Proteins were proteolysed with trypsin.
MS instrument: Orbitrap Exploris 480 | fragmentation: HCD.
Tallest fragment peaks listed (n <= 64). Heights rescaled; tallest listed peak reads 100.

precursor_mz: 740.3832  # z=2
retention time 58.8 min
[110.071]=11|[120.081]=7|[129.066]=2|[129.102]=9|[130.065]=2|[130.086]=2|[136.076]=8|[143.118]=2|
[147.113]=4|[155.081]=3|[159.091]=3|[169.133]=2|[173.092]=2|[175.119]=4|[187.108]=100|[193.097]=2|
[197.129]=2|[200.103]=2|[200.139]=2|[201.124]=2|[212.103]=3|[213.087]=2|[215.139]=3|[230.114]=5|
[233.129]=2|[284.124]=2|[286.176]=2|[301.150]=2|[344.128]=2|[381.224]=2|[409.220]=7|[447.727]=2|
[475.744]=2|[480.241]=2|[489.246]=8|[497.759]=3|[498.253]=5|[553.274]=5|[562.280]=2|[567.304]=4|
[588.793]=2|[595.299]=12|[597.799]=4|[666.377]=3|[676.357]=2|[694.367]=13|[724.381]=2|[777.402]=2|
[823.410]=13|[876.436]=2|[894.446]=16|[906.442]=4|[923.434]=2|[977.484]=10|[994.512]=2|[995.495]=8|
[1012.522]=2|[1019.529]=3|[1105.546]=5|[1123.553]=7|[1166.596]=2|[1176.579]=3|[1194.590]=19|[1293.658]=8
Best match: GTIHWVEATQAVPA
Posterior probability: 99%
Modified residues: none
Molecular formula: C67H102N18O20
Theoretical neutral mass: 1478.7518 Da
Precursor error: +0.0 ppm
Intensity explained: 80%
Bond coverage: 9 of 13
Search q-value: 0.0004
Neutral mass: 1478.752 Da
Termini: one end was not made by the enzyme
Assignments: imm H 110.071; int(AT-H2O) 155.081; imm W 159.091; int(VP-CO) 169.133; int(AT) 173.092; y2 187.108; int(VP) 197.129; int(QA) 200.103; int(TQ-H2O) 212.103; int(TI) 215.139; int(TQ) 230.114; y3 286.176; int(ATQ) 301.150; a4 381.224; b4 409.220; b8 2+ 447.727; b9-H2O 2+ 489.246; b9 2+ 498.253; b10-H2O 2+ 553.274; b10 2+ 562.280; a5 567.304; b11-H2O 2+ 588.793; b5 595.299; b11 2+ 597.799; a6 666.377; b6-H2O 676.357; b6 694.367; b7 823.410; b8-H2O 876.436; b8 894.446; b9-H2O 977.484; b9 995.495; b10-H2O 1105.546; b10 1123.553; a11 1166.596; b11-H2O 1176.579; b11 1194.590; b12 1293.658